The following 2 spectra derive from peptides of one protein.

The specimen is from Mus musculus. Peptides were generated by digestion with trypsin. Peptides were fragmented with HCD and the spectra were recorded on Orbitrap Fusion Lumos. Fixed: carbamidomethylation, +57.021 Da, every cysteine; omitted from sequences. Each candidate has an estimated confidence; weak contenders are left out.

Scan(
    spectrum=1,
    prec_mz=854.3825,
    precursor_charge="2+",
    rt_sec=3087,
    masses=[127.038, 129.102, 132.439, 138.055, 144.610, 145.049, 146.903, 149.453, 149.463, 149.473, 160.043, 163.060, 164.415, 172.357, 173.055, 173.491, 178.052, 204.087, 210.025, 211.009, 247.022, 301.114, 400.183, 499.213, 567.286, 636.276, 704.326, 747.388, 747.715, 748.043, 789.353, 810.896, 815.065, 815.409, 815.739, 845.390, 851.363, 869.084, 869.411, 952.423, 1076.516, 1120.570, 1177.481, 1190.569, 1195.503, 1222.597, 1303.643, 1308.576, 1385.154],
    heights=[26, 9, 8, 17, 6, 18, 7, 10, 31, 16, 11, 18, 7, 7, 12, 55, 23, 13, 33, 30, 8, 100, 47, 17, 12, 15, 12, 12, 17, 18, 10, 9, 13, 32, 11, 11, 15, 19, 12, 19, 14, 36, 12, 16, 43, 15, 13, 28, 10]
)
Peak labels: 173.055 (b2), 301.114 (b3), 400.183 (b4), 499.213 (y4), 636.276 (y5), 704.326 (y12(2+)), 851.363 (y7), 952.423 (y8), 1177.481 (y10-18), 1195.503 (y10), 1308.576 (y11)
Ranked matches:
- DGQVINETSQHHDDL (prob. 99%)

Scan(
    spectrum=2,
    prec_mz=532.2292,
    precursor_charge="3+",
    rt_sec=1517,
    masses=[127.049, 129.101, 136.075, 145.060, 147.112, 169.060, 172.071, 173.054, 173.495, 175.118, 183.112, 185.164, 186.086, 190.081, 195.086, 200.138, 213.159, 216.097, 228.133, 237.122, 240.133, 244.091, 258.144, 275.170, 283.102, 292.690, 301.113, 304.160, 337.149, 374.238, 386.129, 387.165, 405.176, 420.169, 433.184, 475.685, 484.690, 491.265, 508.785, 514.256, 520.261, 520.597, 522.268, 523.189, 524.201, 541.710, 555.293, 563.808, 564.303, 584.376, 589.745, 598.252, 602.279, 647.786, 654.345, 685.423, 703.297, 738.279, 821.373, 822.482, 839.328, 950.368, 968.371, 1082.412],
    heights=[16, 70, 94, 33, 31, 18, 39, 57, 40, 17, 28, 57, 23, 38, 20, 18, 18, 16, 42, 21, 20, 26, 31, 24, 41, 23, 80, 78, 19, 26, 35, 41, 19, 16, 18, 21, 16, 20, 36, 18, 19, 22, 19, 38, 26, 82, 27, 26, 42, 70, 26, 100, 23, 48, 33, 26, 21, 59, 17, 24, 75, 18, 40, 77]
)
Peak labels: 145.060 (a2), 173.054 (b2), 283.102 (b3-18), 301.113 (b3), 386.129 (y3), 420.169 (y7(2+)), 475.685 (y8-18(2+)), 484.690 (y8(2+)), 523.189 (y4), 541.710 (y9(2+)), 598.252 (y10(2+)), 647.786 (y11(2+)), 703.297 (y12-17(2+)), 738.279 (y6), 839.328 (y7), 950.368 (y8-18), 968.371 (y8), 1082.412 (y9)
Ranked matches:
- DGQVINETSQHHDD (prob. 99%)

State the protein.
Vimentin (Vim, P20152).

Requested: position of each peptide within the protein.
DGQVINETSQHHDD (451-464), DGQVINETSQHHDDL (451-465).

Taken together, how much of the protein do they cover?
Together they cover 15 out of 466 residues (3%).